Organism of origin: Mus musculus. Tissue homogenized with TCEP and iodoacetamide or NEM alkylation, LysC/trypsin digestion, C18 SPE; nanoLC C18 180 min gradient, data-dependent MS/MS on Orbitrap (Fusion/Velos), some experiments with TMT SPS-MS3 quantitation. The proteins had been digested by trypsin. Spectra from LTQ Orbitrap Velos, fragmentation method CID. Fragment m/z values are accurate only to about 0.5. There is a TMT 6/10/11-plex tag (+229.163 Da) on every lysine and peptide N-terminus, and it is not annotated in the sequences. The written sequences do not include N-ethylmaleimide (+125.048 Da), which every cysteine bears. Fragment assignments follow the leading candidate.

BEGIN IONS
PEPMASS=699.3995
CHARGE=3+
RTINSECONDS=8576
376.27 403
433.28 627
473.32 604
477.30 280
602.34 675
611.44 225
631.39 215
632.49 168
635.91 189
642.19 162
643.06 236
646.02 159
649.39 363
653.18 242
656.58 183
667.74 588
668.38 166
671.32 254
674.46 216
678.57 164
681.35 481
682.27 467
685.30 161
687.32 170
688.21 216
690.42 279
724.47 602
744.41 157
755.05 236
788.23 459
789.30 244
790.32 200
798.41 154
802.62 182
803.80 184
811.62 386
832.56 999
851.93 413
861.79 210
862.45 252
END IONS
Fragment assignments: 376.27: y1; 433.28: y2; 649.39: y4; 611.44: b9 2+; 667.74: b10 2+; 832.56: b13 2+; 631.39: y4-H2O; 744.41: y5-H2O; 602.34: b9-H2O 2+; 851.93: b14-H2O 2+
Proposed sequence: WSFSQVVTGLIDTGK (prob. 0.60)